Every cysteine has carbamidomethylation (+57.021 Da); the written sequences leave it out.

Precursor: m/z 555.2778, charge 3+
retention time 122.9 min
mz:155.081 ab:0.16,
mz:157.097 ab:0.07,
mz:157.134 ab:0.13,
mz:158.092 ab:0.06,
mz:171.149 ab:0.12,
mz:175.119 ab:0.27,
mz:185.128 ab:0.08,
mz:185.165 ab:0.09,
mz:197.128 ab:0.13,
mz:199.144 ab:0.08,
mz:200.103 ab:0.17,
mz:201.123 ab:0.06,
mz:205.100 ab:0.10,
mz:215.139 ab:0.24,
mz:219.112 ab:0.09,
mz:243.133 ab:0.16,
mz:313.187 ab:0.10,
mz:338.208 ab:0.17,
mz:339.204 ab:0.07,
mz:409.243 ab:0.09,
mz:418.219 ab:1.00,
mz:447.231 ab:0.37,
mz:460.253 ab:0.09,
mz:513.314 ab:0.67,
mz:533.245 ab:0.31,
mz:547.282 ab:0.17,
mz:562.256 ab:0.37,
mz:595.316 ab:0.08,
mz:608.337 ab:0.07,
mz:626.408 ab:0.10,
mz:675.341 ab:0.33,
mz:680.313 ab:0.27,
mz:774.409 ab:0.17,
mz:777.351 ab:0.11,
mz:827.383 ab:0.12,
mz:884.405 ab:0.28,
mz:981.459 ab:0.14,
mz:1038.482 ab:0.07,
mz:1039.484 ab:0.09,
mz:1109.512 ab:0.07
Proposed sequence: ELLAQAGPGFFDWRG
Certainty: confident
Modifications: none
Formula: C78H110N20O21
Calculated mass: 1662.8154 Da
Intensity explained: 51%
Backbone bonds with an ion: 9 of 14
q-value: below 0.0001
Protein match: Porphobilinogen deaminase (hemC, Q5LMB4)
Residues: 305-319
Measured neutral mass: 1662.812 Da
Ions assigned:
155.081 internal GP
157.134 internal LA-CO
185.128 internal LA
200.103 internal AQ
215.139 a2
243.133 b2
313.187 internal LAQ
338.208 b3-H2O
409.243 b4-H2O
418.219 y3
533.245 y4
608.337 b6-H2O
680.313 y5
827.383 y6
884.405 y7
981.459 y8
1038.482 y9
1039.484 y9 iso1
1109.512 y10
Apparently also in the isolation window: FAIADMGAIVLDGSGAR (3+, m/z 555.29): y1 175.119, b2 219.112, y5 447.231, y6 562.256, y7 675.341, y8 774.409

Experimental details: Species in the dataset: Alteromonas macleodii and Ruegeria pomeroyi DSS-3. Sample details: strain: DSS-3; material: cells; medium: acetate. The proteins had been digested by trypsin. Spectra from Orbitrap Fusion.